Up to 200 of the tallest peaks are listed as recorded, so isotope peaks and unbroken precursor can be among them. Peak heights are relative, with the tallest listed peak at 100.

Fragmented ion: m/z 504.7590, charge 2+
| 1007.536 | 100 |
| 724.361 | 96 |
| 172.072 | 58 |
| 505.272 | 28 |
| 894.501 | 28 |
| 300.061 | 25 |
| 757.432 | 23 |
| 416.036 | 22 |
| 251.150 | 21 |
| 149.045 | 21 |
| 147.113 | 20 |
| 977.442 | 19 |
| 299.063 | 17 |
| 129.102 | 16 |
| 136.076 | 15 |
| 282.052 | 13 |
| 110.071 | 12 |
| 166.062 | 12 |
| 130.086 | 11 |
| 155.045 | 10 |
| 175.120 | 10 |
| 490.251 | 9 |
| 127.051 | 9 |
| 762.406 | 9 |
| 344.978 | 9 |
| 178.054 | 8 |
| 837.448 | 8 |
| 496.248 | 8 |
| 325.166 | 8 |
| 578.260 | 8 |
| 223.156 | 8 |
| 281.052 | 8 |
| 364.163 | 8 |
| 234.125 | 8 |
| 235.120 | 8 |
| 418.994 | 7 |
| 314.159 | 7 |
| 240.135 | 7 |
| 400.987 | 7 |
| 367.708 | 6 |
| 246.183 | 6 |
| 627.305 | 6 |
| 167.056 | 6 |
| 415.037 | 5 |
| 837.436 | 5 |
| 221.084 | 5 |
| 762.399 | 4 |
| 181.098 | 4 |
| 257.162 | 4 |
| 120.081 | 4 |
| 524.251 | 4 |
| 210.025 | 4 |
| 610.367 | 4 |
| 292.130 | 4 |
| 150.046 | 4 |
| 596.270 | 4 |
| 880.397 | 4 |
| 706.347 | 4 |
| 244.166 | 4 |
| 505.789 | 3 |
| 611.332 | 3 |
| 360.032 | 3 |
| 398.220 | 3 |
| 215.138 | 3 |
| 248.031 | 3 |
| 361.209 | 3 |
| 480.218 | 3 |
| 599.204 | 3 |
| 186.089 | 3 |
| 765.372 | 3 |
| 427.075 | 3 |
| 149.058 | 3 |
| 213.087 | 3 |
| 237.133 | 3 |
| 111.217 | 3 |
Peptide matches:
1) GNLPHEVDK [high, 99%]
Mods: none
Cleavages seen: 6 of 8
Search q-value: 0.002
Protein's organism: Homo sapiens
Peptide ends: one end was not made by the enzyme
Fragment ions:
ion	m/z
Imm-H	110.07
y1-H2O	129.10
y1-NH3	130.09
y1	147.11
b2-NH3	155.05
b2	172.07
a3	257.16
y5++	314.16
y3	361.21
int PHE	364.16
y4	490.25
precursor-NH3++	496.25
int PHEVD	578.26
y5	627.31
y6-H2O	706.35
y6	724.36
y7	837.45

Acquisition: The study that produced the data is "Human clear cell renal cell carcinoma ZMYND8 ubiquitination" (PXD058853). The sample material stems from Homo sapiens. Peptides were generated by digestion with trypsin. Mass spectrometer used: LTQ Orbitrap Elite. Processing: isotope clusters collapsed and converted to charge 1; other peaks left as measured.